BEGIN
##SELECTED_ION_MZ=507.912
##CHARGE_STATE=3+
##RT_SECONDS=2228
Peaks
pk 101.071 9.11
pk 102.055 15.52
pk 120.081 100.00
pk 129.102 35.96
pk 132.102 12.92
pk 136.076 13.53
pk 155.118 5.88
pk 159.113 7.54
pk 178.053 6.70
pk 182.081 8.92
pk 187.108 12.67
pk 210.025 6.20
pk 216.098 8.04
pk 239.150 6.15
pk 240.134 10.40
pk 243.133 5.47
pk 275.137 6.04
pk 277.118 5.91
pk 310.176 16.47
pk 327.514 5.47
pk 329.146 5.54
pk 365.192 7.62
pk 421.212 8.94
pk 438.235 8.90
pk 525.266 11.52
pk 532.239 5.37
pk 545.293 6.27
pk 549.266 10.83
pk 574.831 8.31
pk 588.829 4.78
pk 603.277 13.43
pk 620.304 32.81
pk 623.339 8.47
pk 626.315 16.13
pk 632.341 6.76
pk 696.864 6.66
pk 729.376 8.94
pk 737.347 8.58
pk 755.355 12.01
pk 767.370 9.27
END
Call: KYEQAFETSQKY 0.99
Monoisotopic mass: 1520.7147 Da | Bonds covered: 9 of 11 | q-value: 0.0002 | Protein: Protein yippee-like 4 (YPEL4, Q96NS1) | Position in protein: 97-108 | Organism: Homo sapiens | Residues the ladder does not order: K1-E3
Annotation: 101.07 imm. Q, 102.06 imm. E, 120.08 imm. F, 136.08 imm. Y, 182.08 y(1)+, 216.10 internal-SQ, 275.14 b(4)++, 277.12 internal-FE, 310.18 y(2)+, 329.15 internal-EQA, 421.21 b(3)+, 438.24 y(3)+, 525.27 y(4)+, 532.24 b(4)-NH3+, 549.27 b(4)+, 603.28 b(5)-NH3+, 620.30 b(5)+, 626.32 y(5)+, 737.35 y(6)-H2O+, 755.36 y(6)+, 767.37 b(6)+

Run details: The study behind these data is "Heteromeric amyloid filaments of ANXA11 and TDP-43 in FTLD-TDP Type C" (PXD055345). The sample derives from Homo sapiens. Sample details: material: prefrontal cortex, sarkosyl-insoluble filament extract; clinical group: FTLD-TDP type C; extract: sarkosyl-insoluble, chymotrypsin digest; fraction: 2. Digestion enzyme: chymotrypsin. Mass spectrometer: Q Exactive Plus. Fragmentation method: HCD.